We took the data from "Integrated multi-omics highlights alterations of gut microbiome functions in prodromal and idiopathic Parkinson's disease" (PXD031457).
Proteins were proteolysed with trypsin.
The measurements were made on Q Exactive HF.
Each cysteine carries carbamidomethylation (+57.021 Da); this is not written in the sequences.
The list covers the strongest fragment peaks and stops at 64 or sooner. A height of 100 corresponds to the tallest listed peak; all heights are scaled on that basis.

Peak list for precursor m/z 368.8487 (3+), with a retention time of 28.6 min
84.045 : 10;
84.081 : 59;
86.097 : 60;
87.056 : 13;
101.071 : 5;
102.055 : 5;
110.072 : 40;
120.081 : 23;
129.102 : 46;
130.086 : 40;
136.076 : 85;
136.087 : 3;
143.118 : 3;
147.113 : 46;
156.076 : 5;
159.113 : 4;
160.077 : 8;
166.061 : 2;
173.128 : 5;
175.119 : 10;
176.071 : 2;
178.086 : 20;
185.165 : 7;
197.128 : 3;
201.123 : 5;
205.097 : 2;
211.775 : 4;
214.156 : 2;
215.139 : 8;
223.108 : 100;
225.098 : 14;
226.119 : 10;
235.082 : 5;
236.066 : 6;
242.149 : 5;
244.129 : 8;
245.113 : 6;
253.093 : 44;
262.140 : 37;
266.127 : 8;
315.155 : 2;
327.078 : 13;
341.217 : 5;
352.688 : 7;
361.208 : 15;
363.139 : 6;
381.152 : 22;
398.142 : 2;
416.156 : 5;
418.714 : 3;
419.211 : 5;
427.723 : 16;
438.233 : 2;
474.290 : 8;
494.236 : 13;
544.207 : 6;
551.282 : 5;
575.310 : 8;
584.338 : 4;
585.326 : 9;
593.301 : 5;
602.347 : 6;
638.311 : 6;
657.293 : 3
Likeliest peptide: SYDHQLVDK
Confidence: 99%
PTMs: none
Monoisotopic mass: 1103.5247 Da
Mass error: -0.4 ppm
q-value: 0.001
Neutral mass: 1103.524 Da
Order not fixed by the main ion series: S1-Y2, D3-H4
What each peak is:
84.045  immonium Q-NH3
84.081  immonium K-NH3
86.097  immonium L/I
101.071  immonium Q
110.072  immonium H
129.102  y1-H2O+
130.086  y1-NH3+
136.076  immonium Y
147.113  y1+
214.156  internal-QL-CO
223.108  a2+
225.098  internal-DH-CO
242.149  internal-QL
244.129  y2-H2O+
245.113  y2-NH3+
253.093  internal-DH
262.140  y2+
266.127  internal-HQ
341.217  internal-QLV
361.208  y3+
381.152  internal-DHQ
416.156  internal-YDH
418.714  y7-H2O++
419.211  y7-NH3++
427.723  y7++
474.290  y4+
494.236  internal-DHQL
584.338  y5-H2O+
585.326  y5-NH3+
602.347  y5+